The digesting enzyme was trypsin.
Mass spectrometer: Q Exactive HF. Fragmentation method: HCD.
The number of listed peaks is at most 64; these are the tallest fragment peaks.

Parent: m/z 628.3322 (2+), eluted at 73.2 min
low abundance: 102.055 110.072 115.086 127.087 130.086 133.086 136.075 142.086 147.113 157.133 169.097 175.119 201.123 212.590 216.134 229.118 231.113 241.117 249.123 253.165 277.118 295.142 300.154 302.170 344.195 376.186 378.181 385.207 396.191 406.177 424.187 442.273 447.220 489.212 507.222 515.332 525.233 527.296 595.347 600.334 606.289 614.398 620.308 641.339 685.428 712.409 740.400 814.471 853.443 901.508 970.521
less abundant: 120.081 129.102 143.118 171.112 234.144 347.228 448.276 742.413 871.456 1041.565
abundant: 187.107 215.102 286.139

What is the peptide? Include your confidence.
- DVAVEFFTLSK, probability 0.99

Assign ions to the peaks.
{"y1": 147.113, "y2": 234.144, "y3": 347.228, "y4": 448.276, "y5": 595.347, "y6": 742.413, "y7": 871.456, "y8": 970.521, "y9": 1041.565, "b2": 215.102, "b3": 286.139, "b4": 385.207, "y1-H2O": 129.102, "y1-NH3": 130.086, "y2-H2O": 216.134, "y7-H2O": 853.443, "a2": 187.107, "int. VA-CO": 143.118, "int. VA": 171.112, "int. LS": 201.123, "int. VE": 229.118, "int. FT-H2O": 231.113, "int. FT": 249.123, "int. EF": 277.118, "int. FF": 295.142, "int. AVE": 300.154, "int. TLS": 302.170, "int. VEF": 376.186, "int. FFT-H2O": 378.181, "int. FFT": 396.191, "int. EFF-H2O": 406.177, "int. EFF": 424.187, "int. AVEF": 447.220, "int. EFFT": 525.233, "imm(E)": 102.055, "imm(F)": 120.081}

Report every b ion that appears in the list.
b2, b3 and b4.